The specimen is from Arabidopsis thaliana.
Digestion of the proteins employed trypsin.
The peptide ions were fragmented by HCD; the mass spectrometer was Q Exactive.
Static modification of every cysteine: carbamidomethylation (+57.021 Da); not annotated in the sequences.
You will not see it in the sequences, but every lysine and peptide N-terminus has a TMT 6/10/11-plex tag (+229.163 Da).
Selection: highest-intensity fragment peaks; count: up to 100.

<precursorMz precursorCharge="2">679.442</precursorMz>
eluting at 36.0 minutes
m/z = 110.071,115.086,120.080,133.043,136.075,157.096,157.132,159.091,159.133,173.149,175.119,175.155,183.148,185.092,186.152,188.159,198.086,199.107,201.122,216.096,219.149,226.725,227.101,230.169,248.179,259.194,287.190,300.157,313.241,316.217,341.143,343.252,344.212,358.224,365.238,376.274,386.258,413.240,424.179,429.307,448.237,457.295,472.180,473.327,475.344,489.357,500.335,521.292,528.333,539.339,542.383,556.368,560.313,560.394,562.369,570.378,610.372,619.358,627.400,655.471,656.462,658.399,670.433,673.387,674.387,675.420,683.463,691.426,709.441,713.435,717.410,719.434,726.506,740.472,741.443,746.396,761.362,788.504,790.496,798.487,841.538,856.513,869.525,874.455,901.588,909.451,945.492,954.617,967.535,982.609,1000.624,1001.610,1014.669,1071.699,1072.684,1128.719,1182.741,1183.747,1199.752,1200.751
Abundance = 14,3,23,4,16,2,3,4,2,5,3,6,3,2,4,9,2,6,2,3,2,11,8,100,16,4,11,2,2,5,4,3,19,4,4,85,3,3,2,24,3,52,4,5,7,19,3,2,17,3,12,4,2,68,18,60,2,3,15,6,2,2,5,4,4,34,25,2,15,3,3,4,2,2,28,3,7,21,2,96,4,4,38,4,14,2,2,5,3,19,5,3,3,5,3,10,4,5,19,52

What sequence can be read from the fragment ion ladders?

The precursor m/z of 679.442 at charge 2+ translates to a neutral mass of 1356.869 Da.

y ladder, starting at 19.018 for water plus a proton, read from the C-terminus:
y1 376.274: +357.256 = K(+229.16)
y2 489.357: +113.083 = L/I
y3 560.394: +71.037 = A
y4 675.420: +115.026 = D
y5 788.504: +113.084 = L/I
y6 901.588: +113.084 = L/I
y7 1014.669: +113.081 = L/I
y8 1071.699: +57.030 = G
From the last y ion to the whole peptide (MH+): 286.18 = G with the terminal +229.16

The b series goes from the N-terminus, and its starting value is a proton (1.007):
b1 287.190: +286.183 = G with the terminal +229.16
b2 344.212: +57.022 = G
b3 457.295: +113.083 = L/I
b4 570.378: +113.083 = L/I
b5 683.463: +113.085 = L/I
b6 798.487: +115.024 = D
b7 869.525: +71.038 = A
b8 982.609: +113.084 = L/I
From the last b ion up to MH+ less water: 357.26 = K(+229.16)

For the matched peptide, GGLLIDAIK, the calculated mass is 1356.875 Da. The mass differences alone cannot distinguish L from I.

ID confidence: 99%
Peak annotations: {"230.169": "cleaved tag", "798.487": "b(6)", "376.274": "y(1)", "560.394": "y(3)", "570.378": "b(4)", "457.295": "b(3)", "869.525": "b(7)", "675.420": "y(4)", "683.463": "b(5)", "788.504": "y(5)", "982.609": "b(8)", "489.357": "y(2)", "344.212": "b(2)", "901.588": "y(6)", "542.383": "y(3)-H2O", "287.190": "b(1)", "655.471": "a(5)", "1071.699": "y(8)", "954.617": "a(8)", "316.217": "a(2)", "670.433": "parent-H2O 2+", "259.194": "a(1)", "841.538": "a(7)", "1014.669": "y(7)", "413.240": "int LIDA", "300.157": "int IDA", "658.399": "y(4)-NH3"}
Probably co-isolated: QAVVNPENTFFSVK [z=3] - y(2) 475.344, b(3) 528.333, y(3) 562.369, b(4) 627.400, y(4) 709.441, b(5) 741.443, y(5) 856.513, b(7) 967.535